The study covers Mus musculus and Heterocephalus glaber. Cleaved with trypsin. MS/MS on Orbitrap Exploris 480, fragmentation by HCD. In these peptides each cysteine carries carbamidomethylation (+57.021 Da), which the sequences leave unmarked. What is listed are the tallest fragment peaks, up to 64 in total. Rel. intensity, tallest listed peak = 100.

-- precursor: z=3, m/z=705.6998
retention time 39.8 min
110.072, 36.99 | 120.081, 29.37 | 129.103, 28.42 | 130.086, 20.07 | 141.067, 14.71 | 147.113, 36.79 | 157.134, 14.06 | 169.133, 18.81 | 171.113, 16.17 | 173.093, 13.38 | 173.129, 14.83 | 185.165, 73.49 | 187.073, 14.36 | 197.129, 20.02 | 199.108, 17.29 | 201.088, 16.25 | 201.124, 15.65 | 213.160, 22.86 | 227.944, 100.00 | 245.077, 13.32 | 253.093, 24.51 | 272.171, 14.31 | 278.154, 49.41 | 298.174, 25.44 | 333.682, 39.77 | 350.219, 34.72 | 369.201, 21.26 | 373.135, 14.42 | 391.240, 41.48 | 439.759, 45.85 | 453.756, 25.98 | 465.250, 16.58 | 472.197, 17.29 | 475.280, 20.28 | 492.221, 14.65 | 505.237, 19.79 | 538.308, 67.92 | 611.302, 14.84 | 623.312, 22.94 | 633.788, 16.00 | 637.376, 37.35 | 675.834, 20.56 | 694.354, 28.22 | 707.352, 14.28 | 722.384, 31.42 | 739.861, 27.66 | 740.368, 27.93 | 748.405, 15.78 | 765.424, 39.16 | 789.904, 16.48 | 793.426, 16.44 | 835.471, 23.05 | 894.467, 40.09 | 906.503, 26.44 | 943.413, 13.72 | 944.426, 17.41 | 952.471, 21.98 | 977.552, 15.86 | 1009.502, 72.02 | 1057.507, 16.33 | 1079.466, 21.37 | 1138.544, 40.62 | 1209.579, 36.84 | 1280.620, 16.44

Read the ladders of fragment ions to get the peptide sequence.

Taking the precursor at m/z 705.6998 with its charge of 3+, we get a neutral mass of 2114.078 Da.

From a start of water plus a proton (19.018), the y ions read from the C-terminal end:
y1 147.113: +128.095 = K
y2 278.154: +131.041 = M
y3 391.240: +113.086 = L/I
y4 538.308: +147.068 = F
y5 637.376: +99.068 = V
y6 765.424: +128.048 = Q
y7 894.467: +129.043 = E
y8 1009.502: +115.035 = D
y9 1138.544: +129.042 = E
y10 1209.579: +71.035 = A
y11 1280.620: +71.041 = A
From: last y ion; to: whole peptide (MH+); difference: 834.46 = an unresolved gap

Reading from the N-terminal end, the b series starts at a proton (1.007):
b2 213.160: +212.153 = a gap, perhaps L/I + V
b3 350.219: +137.059 = H
b4 465.250: +115.031 = D
b6 722.384: +257.134 = a gap, perhaps A + W, or E + K, or R + T
b7 835.471: +113.087 = L/I
b8 906.503: +71.032 = A
b9 977.552: +71.049 = A

The steps fix [212.153 Da]HD[257.134 Da]LAAEDEQVFLMK, where a mass stands for residues that they leave open. L = Leu or Ile.

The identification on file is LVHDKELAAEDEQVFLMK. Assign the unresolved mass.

- LV: calculated 212.152, observed 212.153
- KE: calculated 257.138, observed 257.134
Whole peptide: calculated 2114.072 Da, measured 2114.078.

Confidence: confident, 99%
Identified fragments: a2 at 185.165, y8 at 1009.502, y4 at 538.308, y2 at 278.154, y3 at 391.240, y9 at 1138.544, y7 at 894.467, y6 at 765.424, y5 at 637.376, imm. H at 110.072, y10 at 1209.579, y1 at 147.113, b3 at 350.219, b6 at 722.384, imm. F at 120.081, y1-H2O at 129.103, b13++ M+1 at 740.368, b13++ at 739.861, b8 at 906.503, b8++ at 453.756, int HD at 253.093, b7 at 835.471, b2 at 213.160, b12++ at 675.834, y1-NH3 at 130.086, b4 at 465.250, y11 at 1280.620, int AE at 201.088, b9 at 977.552, y6-NH3 at 748.405, b11++ at 611.302, int DEQ at 373.135, int AE-CO at 173.093, int ED at 245.077